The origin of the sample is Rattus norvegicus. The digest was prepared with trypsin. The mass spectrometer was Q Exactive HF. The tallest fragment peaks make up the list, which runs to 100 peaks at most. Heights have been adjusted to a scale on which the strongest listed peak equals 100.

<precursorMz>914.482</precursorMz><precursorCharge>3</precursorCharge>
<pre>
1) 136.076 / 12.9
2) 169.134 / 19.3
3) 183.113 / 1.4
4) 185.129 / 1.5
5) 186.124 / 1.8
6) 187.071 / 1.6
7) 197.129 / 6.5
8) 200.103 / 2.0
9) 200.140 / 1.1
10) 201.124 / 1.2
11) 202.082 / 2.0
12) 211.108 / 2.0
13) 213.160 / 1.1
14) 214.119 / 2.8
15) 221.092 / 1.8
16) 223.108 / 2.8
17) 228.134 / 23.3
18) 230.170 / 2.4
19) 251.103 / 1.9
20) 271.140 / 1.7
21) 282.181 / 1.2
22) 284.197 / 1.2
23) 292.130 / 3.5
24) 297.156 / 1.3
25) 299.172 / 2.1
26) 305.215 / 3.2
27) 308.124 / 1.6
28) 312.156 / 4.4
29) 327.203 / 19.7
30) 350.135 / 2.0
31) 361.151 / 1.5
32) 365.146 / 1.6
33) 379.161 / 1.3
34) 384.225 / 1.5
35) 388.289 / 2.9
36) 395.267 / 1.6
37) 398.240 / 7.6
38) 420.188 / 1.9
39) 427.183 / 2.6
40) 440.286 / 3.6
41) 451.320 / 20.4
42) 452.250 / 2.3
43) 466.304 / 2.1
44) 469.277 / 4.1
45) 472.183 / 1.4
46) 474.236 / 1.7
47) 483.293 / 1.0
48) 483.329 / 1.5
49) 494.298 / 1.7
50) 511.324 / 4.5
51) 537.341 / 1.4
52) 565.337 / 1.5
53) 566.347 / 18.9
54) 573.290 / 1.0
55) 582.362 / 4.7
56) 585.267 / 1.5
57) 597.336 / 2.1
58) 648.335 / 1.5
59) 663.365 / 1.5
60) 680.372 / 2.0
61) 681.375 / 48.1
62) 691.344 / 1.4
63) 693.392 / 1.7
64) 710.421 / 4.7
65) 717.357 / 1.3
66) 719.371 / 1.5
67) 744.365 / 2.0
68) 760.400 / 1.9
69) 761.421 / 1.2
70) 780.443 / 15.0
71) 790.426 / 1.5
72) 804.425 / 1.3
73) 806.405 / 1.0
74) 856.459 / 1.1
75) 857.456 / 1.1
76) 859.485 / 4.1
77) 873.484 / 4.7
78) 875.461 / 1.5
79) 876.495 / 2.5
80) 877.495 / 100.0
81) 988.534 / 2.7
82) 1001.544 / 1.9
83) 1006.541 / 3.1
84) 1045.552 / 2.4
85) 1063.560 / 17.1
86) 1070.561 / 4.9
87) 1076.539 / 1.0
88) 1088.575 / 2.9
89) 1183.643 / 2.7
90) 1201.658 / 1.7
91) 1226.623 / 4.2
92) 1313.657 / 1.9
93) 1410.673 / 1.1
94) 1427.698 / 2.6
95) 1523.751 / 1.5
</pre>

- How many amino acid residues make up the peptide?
  22 residues in total.

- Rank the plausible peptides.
  * INVLAAQYQSLLNSYGEPVDDK(+304.21)	secure, 99%

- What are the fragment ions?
  y5 = 877.495; y3 = 681.375; b2 = 228.134; y1 = 451.320; b3 = 327.203; int. PV-CO = 169.134; y2 = 566.347; y7 = 1063.560; y4 = 780.443; imm(Y) = 136.076; int. NVLA = 398.240; int. PV = 197.129; b10-H2O = 1070.561; b7 = 710.421; b8 = 873.484; b6 = 582.362; b5 = 511.324; int. PVD = 312.156; y8 = 1226.623; y5-H2O = 859.485; b4 = 440.286; int. QY = 292.130; cleaved tag = 305.215; y6 = 1006.541; b10 = 1088.575; int. SY-CO = 223.108; int. NV = 214.119; b11-H2O = 1183.643; y6-H2O = 988.534; y10 = 1427.698; int. PVDD = 427.183; y7-H2O = 1045.552; b2-NH3 = 211.108; int. NS = 202.082; int. AQ = 200.103; int. YGE = 350.135; int. QYQ = 420.188; b9 = 1001.544; y9 = 1313.657; int. SY = 251.103; int. NV-CO = 186.124; int. YG = 221.092; b5-NH3 = 494.298; int. AAQ = 271.140; b7-NH3 = 693.392; b11 = 1201.658; int. SYG = 308.124; int. NSY = 365.146; int. GE = 187.071; y3-H2O = 663.365; a5 = 483.329; int. YQS-H2O = 361.151; b6-NH3 = 565.337; int. LAAQ = 384.225; int. LA = 185.129; y11-NH3 = 1523.751; int. SL-H2O = 183.113; int. YQS = 379.161; int. VLA = 284.197; int. SL = 201.124; a2 = 200.140; y10-NH3 = 1410.673; b8-NH3 13C = 857.456; b8-NH3 = 856.459; int. VL = 213.160